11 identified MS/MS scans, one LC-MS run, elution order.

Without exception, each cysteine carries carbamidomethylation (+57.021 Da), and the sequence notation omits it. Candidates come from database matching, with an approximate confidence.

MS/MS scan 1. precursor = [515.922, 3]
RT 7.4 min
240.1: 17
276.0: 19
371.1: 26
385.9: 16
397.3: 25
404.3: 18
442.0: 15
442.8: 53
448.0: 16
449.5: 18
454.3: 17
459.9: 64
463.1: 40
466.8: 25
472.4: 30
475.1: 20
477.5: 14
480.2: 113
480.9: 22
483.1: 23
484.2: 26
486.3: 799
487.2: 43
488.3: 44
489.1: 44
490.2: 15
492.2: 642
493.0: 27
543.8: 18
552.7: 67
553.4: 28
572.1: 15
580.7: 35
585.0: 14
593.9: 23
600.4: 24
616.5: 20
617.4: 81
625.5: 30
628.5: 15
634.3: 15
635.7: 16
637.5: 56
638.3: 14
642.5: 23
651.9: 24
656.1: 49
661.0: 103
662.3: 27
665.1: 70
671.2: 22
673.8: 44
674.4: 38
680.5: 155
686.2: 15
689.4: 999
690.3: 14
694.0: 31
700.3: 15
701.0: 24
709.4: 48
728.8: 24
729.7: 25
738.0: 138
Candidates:
  APGSEDRATEQKEK (near certain, 99%)
Molecular formula: C62H104N20O26; Monoisotopic mass: 1544.7431 Da; Taxon: Mus musculus
Assignments: 617.4 y10^2 | 661.0 y11^2 | 689.4 y12^2 | 738.0 y13^2 | 492.2 y13^3 | 680.5 y12-H2O^2 | 486.3 y8-H2O^2 or y13-H2O^3

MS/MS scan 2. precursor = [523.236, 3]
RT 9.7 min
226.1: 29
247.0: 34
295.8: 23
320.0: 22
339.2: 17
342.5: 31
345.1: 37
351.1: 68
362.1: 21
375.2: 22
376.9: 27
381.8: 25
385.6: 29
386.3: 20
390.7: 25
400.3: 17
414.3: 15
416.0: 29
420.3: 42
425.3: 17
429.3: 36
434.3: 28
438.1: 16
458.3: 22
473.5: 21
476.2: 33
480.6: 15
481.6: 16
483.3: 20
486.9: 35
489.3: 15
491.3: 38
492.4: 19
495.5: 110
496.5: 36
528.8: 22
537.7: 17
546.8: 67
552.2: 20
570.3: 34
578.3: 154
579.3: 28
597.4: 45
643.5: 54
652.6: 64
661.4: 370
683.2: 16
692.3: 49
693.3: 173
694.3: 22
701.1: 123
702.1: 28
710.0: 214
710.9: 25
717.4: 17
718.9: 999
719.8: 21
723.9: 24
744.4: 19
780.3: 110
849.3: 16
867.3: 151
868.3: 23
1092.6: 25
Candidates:
  MDKTPQSSDSENTK (near certain, 99%)
Molecular formula: C61H102N18O28S; Monoisotopic mass: 1566.6832 Da
Assignments: 362.1 y3 | 491.3 y4 | 578.3 y5 | 693.3 y6 | 780.3 y7 | 390.7 y7^2 | 867.3 y8 | 434.3 y8^2 | 1092.6 y10 | 546.8 y10^2 | 597.4 y11^2 | 661.4 y12^2 | 718.9 y13^2 | 247.0 b2 | 375.2 b3 | 476.2 b4 | 351.1 b6^2 | 495.5 b9^2 | 710.0 y13-H2O^2 | 458.3 b4-H2O | 579.3 y5 isotope | 694.3 y6 isotope | 868.3 y8 isotope

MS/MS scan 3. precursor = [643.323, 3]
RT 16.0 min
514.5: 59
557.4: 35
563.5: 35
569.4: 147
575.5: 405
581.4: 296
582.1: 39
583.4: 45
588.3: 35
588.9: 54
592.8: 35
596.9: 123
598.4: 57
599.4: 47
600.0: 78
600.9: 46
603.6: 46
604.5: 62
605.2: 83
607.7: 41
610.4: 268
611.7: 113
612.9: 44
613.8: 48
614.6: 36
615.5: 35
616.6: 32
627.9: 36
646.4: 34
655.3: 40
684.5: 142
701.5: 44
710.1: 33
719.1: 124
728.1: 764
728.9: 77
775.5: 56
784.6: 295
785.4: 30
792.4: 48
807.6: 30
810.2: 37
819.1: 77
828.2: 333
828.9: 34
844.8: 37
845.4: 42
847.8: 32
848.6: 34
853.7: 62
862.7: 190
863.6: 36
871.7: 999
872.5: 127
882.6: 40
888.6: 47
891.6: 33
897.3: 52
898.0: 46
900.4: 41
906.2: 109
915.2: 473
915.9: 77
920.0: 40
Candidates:
  VSSSLSTTHHVHHFHSK (near certain, 99%)
Molecular formula: C84H126N28O25; Monoisotopic mass: 1926.9449 Da
Assignments: 655.3 y5 | 792.4 y6 | 684.5 y11^2 | 728.1 y12^2 | 784.6 y13^2 | 828.2 y14^2 | 871.7 y15^2 | 581.4 y15^3 | 915.2 y16^2 | 610.4 y16^3 | 900.4 b9 | 719.1 y12-H2O^2 | 862.7 y15-H2O^2 | 906.2 y16-H2O^2

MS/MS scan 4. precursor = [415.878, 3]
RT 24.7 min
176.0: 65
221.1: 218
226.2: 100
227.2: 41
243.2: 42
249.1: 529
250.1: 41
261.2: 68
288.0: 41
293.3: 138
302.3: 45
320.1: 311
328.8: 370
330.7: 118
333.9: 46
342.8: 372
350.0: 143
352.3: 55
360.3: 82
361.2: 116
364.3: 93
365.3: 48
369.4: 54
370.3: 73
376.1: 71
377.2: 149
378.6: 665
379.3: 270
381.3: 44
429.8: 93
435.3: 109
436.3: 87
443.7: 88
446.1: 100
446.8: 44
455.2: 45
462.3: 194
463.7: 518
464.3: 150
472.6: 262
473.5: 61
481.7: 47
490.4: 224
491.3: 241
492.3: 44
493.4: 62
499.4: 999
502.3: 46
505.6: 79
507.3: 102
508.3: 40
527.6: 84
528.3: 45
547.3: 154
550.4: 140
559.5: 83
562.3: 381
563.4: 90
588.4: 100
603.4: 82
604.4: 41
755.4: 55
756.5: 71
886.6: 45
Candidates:
  [Gln->pyro-Glu]-QHAGIGHAMVNK (near certain, 99%)
Molecular formula: C53H84N18O15S; Monoisotopic mass: 1244.6084 Da
Assignments: 261.2 y2 | 360.3 y3 | 491.3 y4 | 562.3 y5 | 756.5 y7 | 463.7 y9^2 | 499.4 y10^2 | 249.1 b2 | 320.1 b3 | 377.2 b4 | 547.3 b6 | 342.8 b7^2 | 755.4 b8 | 443.7 b9^2 | 493.4 b10^2 | 550.4 b11^2 | 243.2 y2-H2O | 221.1 a2 | 462.3 a5 | 378.6 b8^2 or y7^2 | 490.4 b5 or y10-H2O^2 | 492.3 y4 isotope | 563.4 y5 isotope

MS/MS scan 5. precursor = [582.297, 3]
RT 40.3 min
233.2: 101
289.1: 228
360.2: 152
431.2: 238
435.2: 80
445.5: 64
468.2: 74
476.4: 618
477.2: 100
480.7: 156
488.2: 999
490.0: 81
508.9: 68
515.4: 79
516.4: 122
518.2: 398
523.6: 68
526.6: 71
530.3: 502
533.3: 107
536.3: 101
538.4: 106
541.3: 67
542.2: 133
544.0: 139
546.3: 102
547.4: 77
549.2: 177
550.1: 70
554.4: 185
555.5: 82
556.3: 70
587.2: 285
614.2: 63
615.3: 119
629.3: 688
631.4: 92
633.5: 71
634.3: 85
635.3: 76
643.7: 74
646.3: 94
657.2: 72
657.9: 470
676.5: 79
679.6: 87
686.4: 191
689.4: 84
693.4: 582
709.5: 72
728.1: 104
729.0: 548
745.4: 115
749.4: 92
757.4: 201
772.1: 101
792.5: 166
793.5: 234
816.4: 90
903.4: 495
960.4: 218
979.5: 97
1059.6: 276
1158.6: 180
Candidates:
  YGAGGGGSGPAAGVVVGAAGGR (very likely, 90%)
Molecular formula: C73H117N25O25; Monoisotopic mass: 1743.8652 Da
Assignments: 289.1 y3 | 360.2 y4 | 431.2 y5 | 488.2 y6 | 587.2 y7 | 686.4 y8 | 541.3 y13^2 | 903.4 b12 | 960.4 b13 | 480.7 b13^2 | 1059.6 b14 | 530.3 b14^2 | 1158.6 b15 | 629.3 b16^2 | 657.9 b17^2 | 693.4 b18^2 | 729.0 b19^2 | 757.4 b20^2 | 646.3 b9-H2O | 435.2 a6

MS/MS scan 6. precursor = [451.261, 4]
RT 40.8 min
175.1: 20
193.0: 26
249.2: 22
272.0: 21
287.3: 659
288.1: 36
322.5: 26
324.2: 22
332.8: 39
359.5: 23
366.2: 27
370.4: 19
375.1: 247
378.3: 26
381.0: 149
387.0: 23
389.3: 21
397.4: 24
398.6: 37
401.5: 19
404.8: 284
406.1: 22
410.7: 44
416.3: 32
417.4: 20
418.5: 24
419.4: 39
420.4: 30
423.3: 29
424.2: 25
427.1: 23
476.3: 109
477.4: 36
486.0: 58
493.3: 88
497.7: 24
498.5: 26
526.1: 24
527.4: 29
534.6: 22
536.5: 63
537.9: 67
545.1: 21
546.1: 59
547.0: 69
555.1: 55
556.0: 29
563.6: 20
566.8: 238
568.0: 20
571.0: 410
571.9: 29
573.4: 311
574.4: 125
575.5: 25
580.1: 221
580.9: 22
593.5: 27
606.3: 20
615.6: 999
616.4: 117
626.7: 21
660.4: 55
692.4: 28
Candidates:
  RPPPLRPGVTSAPGFPR (near certain, 99%)
Molecular formula: C82H132N26O20; Monoisotopic mass: 1801.0111 Da; Taxon: Mus musculus
Assignments: 175.1 y1 | 419.4 y3 | 476.3 y4 | 573.4 y5 | 287.3 y5^2 | 580.1 b11^2 | 615.6 b12^2 | 571.0 b11-H2O^2 | 477.4 y4 isotope | 574.4 y5 isotope

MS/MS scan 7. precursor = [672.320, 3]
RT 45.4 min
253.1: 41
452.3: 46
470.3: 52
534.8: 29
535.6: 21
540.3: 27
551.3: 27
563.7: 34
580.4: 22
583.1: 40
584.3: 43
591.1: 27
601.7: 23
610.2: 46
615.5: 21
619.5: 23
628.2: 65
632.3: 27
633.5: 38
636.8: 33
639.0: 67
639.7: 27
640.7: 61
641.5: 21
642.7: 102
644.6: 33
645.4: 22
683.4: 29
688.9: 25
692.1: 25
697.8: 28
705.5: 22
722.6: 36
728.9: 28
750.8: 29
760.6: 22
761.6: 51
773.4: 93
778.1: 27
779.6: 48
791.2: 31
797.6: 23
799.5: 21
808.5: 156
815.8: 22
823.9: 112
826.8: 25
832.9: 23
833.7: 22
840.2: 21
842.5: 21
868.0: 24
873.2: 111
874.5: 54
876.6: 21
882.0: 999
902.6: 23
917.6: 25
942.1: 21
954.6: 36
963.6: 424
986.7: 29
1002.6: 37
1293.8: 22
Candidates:
  [Gln->pyro-Glu]-QASVTYQKPDKQEEFYA (near certain, 99%)
Molecular formula: C91H131N21O31; Monoisotopic mass: 2013.9320 Da
Assignments: 692.1 y11^2 | 773.4 y12^2 | 823.9 y13^2 | 470.3 b5 | 633.5 b6 | 761.6 b7 | 986.7 b9 | 551.3 b10^2 | 808.5 b14^2 | 882.0 b15^2 | 963.6 b16^2 | 642.7 b16^3 | 452.3 b5-H2O | 873.2 b15-H2O^2 or y14^2

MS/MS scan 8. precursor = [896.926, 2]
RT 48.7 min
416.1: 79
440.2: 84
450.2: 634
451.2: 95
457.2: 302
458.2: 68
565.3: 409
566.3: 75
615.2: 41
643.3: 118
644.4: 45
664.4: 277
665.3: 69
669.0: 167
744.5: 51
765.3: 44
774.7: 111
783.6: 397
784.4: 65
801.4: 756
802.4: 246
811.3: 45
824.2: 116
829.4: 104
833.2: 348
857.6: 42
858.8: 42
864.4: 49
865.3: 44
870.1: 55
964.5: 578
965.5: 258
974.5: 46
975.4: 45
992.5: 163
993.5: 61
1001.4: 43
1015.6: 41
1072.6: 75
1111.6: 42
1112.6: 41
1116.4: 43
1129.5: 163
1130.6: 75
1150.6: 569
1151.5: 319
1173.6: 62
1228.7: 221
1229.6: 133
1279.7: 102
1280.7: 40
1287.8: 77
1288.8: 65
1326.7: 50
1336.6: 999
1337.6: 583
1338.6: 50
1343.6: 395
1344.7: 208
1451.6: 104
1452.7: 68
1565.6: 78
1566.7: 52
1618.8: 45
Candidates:
  KVNDGEWYHVDFQR (near certain, 99%)
Molecular formula: C81H113N23O24; Monoisotopic mass: 1791.8329 Da
Assignments: 450.2 y3 | 565.3 y4 | 664.4 y5 | 801.4 y6 | 964.5 y7 | 1150.6 y8 | 1279.7 y9 | 1336.6 y10 | 669.0 y10^2 | 1451.6 y11 | 1565.6 y12 | 783.6 y12^2 | 833.2 y13^2 | 457.2 b4 | 643.3 b6 | 829.4 b7 | 992.5 b8 | 1129.5 b9 | 1228.7 b10 | 1343.6 b11 | 1618.8 b13 | 440.2 b4-NH3 | 811.3 b7-H2O | 974.5 b8-H2O | 1111.6 b9-H2O | 1326.7 b11-NH3 | 615.2 a6 | 451.2 y3 isotope | 458.2 b4 isotope | 566.3 y4 isotope | 644.4 b6 isotope | 665.3 y5 isotope | 802.4 y6 isotope | 965.5 y7 isotope | 993.5 b8 isotope | 1130.6 b9 isotope | 1151.5 y8 isotope | 1229.6 b10 isotope | 1280.7 y9 isotope | 1337.6 y10 isotope | 1344.7 b11 isotope | 1452.7 y11 isotope | 1566.7 y12 isotope

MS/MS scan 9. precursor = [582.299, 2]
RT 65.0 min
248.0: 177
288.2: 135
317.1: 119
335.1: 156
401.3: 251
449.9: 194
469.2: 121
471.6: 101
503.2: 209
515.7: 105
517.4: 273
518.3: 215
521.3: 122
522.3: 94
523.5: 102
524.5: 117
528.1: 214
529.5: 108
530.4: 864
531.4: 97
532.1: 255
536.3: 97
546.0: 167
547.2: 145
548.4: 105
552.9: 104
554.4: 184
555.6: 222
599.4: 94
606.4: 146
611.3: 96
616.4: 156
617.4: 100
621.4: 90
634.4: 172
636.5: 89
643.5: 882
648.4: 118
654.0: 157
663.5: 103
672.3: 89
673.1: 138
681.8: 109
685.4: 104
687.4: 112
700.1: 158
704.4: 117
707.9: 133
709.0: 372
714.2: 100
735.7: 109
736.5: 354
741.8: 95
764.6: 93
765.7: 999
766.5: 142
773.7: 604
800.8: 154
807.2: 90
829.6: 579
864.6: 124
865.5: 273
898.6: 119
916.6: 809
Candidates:
  CSSWIELIR (near certain, 99%)
Molecular formula: C51H82N14O15S; Monoisotopic mass: 1162.5805 Da; Taxon: Mus musculus
Assignments: 288.2 y2 | 401.3 y3 | 530.4 y4 | 643.5 y5 | 829.6 y6 | 916.6 y7 | 248.0 b2 | 335.1 b3 | 521.3 b4 | 898.6 y7-H2O | 317.1 b3-H2O | 503.2 b4-H2O | 531.4 y4 isotope

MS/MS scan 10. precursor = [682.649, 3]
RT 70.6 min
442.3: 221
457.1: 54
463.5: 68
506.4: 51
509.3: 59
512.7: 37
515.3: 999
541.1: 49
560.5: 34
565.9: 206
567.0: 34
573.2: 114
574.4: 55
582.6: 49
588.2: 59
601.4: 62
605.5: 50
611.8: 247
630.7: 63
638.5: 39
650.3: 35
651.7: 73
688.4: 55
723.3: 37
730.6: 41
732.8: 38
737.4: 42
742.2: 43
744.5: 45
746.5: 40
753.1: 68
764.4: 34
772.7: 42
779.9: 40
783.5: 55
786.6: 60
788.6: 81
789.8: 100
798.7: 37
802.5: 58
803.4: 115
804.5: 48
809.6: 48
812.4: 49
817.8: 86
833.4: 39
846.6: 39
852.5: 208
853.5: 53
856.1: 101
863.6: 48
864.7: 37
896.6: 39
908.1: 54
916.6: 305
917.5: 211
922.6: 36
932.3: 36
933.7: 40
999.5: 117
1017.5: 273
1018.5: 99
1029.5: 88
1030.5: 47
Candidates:
  WMLGAEDLTPEDDMPIGR (near certain, 99%)
Molecular formula: C88H136N22O30S2; Monoisotopic mass: 2044.9234 Da
Assignments: 442.3 y4 | 573.2 y5 | 1029.5 y9 | 515.3 y9^2 | 565.9 y10^2 | 779.9 y14^2 | 916.6 b8 | 1017.5 b9 | 856.1 y16-H2O^2 | 999.5 b9-H2O | 803.4 y7 or b7 | 574.4 y5 isotope | 917.5 b8 isotope | 1018.5 b9 isotope | 1030.5 y9 isotope

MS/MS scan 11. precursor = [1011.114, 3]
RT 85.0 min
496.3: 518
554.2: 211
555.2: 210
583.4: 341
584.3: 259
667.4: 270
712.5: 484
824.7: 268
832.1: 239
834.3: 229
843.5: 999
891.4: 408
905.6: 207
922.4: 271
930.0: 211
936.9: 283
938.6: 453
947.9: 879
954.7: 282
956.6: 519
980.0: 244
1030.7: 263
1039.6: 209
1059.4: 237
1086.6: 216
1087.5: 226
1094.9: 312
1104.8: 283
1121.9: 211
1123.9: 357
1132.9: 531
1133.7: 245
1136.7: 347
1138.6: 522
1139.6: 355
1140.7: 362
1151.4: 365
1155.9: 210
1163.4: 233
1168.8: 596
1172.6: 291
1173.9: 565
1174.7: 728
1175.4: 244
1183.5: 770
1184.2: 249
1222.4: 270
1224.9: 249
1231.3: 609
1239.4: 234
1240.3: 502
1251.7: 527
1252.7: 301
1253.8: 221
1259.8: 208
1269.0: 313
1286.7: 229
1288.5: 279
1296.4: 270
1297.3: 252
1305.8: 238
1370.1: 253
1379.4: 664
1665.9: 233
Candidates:
  DCFMITGEAILDFNTMSEIMESGYTR (near certain, 99%)
Molecular formula: C129H199N31O45S4; Monoisotopic mass: 3030.3119 Da
Assignments: 496.3 y4 | 583.4 y5 | 712.5 y6 | 843.5 y7 | 956.6 y8 | 1172.6 y10 | 1665.9 y14 | 1039.6 y18^2 | 1132.9 y20^2 | 1183.5 y21^2 | 554.2 b4 | 667.4 b5 | 1138.6 b10 | 1251.7 b11 | 1269.0 b22^2 | 1286.7 y11-NH3 | 1030.7 y18-H2O^2 | 1296.4 y23-H2O^2 | 1259.8 b22-H2O^2 | 1139.6 b10 isotope | 1252.7 b11 isotope

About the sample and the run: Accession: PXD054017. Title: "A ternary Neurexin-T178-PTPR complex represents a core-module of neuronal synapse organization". Species listed for the study: Mus musculus and Rattus norvegicus. Experimental condition: material: brain membrane fraction; treatment: affinity purification with anti-NRX1-3; method: Orbitrap Elite, CID top10. Enzyme used for proteolysis: trypsin. Fragmentation: CID. Fragment m/z values are accurate only to about 0.5.